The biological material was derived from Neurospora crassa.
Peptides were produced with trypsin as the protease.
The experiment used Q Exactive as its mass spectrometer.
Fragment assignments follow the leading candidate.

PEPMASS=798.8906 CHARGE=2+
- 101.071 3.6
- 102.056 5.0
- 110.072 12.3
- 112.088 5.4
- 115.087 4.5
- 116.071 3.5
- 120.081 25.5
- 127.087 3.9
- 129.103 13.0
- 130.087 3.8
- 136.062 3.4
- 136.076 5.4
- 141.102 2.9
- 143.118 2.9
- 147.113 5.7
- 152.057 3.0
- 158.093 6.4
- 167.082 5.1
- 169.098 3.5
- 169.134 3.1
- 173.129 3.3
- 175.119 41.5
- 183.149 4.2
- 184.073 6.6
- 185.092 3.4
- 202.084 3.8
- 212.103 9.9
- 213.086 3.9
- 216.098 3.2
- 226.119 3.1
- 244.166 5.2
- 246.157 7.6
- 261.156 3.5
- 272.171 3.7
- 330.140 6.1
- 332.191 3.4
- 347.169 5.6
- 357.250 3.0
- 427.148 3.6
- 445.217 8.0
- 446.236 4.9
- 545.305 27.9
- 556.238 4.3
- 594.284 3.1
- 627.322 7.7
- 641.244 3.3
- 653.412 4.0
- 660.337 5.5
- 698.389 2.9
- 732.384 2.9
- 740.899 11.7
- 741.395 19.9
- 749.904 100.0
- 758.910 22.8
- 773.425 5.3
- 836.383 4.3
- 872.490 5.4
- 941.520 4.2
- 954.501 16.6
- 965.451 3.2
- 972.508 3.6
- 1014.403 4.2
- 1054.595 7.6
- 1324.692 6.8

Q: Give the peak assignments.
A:
m/z 175.119: y1 +R
m/z 347.169: y3 +GD
m/z 446.236: y4 +V
m/z 545.305: y5 +V
m/z 660.337: y6 +D
m/z 773.425: y7 +I
m/z 872.490: y8 +V
m/z 202.084: b2 +NS
m/z 445.217: b4 +SR
m/z 158.093: y1-NH3
m/z 330.140: y3-NH3
m/z 941.520: y9-H3PO4
m/z 1054.595: y10-H3PO4
m/z 184.073: b2-H2O
m/z 627.322: b6-H3PO4
m/z 954.501: b9-H3PO4
m/z 1324.692: b13-H3PO4
m/z 749.904: precursor-H3PO4^2
m/z 112.088: imm R-NH3

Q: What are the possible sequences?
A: NSSRLS(+79.97)VIDVVGDR
Confidence: almost certain, 99%
Not ruled out: n/a

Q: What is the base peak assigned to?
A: m/z 749.904 corresponds to precursor-H3PO4^2, i.e. the whole peptide after loss of phosphoric acid.

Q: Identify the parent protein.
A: alpha-1,3-glucan synthase (NCU02478, Q7SG86), residues 1806 to 1819.

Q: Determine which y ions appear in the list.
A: y1, y3, y4, y5, y6, y7 and y8.

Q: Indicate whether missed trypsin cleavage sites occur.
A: The chain stayed uncut after R4, which makes 1.